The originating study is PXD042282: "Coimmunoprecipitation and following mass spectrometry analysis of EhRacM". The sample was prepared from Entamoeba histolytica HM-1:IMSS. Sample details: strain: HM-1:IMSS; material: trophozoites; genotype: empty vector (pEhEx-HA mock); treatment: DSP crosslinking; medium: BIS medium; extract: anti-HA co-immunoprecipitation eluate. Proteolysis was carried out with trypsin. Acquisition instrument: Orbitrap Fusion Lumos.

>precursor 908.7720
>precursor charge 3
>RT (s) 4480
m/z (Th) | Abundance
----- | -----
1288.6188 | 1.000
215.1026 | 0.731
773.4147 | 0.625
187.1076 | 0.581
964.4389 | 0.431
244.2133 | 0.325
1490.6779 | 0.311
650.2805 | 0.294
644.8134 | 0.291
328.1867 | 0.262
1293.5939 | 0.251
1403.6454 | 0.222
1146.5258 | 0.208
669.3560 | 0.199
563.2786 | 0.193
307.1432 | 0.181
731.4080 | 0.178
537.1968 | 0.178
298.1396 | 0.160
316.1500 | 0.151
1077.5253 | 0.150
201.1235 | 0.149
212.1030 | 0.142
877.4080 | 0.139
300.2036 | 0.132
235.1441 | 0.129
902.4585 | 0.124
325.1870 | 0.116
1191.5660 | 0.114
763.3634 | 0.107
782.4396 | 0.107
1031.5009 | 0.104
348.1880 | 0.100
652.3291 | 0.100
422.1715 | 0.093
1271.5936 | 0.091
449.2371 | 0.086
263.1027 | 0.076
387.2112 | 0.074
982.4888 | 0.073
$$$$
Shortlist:
* ALQENLIGGYGTDVFDEEPINTSNK [high]
Elemental formula: C118H182N30O44; Theoretical neutral mass: 2723.2926 Da; Precursor error: +0.6 ppm; Share of listed intensity explained: 29%; Cleavages seen: 10 of 24; Protein match: D-glycerate dehydrogenase, putative (EHI_134030, A0A8U0WPL6); Organism: Entamoeba histolytica; Measured neutral mass: 2723.294 Da
Fragment assignments: 348.19 y3+; 449.24 y4+; 563.28 y5+; 773.41 y7+; 387.21 y7++; 902.46 y8+; 1031.50 y9+; 1146.53 y10+; 1293.59 y11+; 669.36 b6+; 782.44 b7+; 652.33 b6-NH3+; 298.14 int. TDV-H2O; 316.15 int. TDV; 325.19 int. PIN
Probably co-isolated: DVLSDPNLSNILDDC[+57.0215]K (2+), giving 215.10 b2+; 307.14 y2+; 328.19 b3+; 422.17 y3+; 537.20 y4+; 650.28 y5+; 763.36 y6+; 877.41 y7+; 964.44 y8+; 1077.53 y9+; 1191.57 y10+; 1288.62 y11+; 1403.65 y12+; 1490.68 y13+